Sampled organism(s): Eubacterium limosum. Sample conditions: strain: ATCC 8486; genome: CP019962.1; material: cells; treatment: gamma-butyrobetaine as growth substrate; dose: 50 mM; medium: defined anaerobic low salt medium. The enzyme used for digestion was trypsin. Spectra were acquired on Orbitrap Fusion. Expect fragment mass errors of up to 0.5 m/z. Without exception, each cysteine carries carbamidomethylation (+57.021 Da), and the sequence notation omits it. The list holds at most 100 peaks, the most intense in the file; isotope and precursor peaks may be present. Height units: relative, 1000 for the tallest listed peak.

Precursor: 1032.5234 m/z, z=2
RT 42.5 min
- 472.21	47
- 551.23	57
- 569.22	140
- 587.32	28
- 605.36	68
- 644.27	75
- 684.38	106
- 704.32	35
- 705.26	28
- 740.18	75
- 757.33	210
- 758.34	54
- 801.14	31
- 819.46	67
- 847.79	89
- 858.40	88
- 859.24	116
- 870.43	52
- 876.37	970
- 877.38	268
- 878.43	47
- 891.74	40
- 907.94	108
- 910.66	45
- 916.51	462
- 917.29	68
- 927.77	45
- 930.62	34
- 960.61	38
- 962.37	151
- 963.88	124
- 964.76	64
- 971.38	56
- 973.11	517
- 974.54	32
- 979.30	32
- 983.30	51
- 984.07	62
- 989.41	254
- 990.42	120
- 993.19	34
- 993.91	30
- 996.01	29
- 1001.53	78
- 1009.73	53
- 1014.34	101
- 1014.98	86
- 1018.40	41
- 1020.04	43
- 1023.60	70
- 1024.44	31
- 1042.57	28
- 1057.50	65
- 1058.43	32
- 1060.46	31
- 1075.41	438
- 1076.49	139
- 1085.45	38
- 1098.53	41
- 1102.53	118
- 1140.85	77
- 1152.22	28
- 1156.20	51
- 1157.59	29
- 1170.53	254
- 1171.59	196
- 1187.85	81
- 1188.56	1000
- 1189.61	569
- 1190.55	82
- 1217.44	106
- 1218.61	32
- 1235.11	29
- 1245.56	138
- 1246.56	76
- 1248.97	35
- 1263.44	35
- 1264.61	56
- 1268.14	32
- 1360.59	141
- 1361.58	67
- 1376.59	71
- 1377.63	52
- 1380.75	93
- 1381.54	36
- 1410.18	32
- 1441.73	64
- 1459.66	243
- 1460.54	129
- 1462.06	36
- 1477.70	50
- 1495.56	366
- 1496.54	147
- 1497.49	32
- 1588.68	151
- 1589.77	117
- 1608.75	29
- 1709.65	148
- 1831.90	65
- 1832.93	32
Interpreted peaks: [(704.32, "y6"), (876.37, "y8"), (989.41, "y9"), (1102.53, "y10"), (1217.44, "y11"), (1380.75, "y12"), (1495.56, "y13"), (1608.75, "y14"), (1709.65, "y15"), (569.22, "b5"), (684.38, "b6"), (962.37, "b8"), (1075.41, "b9"), (1188.56, "b10"), (1245.56, "b11"), (1360.59, "b12"), (1459.66, "b13"), (1588.68, "b14"), (1831.90, "b16"), (859.24, "y8-NH3"), (971.38, "y9-H2O"), (1085.45, "y10-NH3"), (551.23, "b5-H2O"), (1057.50, "b9-H2O"), (1170.53, "b10-H2O"), (1441.73, "b13-H2O"), (877.38, "y8 13C"), (990.42, "y9 13C"), (1076.49, "b9 13C"), (1171.59, "b10-H2O 13C"), (1189.61, "b10 13C"), (1218.61, "y11 13C"), (1246.56, "b11 13C"), (1361.58, "b12 13C"), (1460.54, "b13 13C"), (1496.54, "y13 13C"), (1589.77, "b14 13C"), (1832.93, "b16 13C")]
What it could be: {"IIQTLDYDLIGDVENELT": "99%"}
Formula: C91H146N20O34
Calculated mass: 2063.0310 Da
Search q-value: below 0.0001
Protein: Ribosomal protein uS12 methylthiotransferase RimO (rimO, A0AAC9QWS1)
Location: 429-446
Taxon: Eubacterium limosum
Residues the ladder does not order: I1-Q3, N15-E16, L17-T18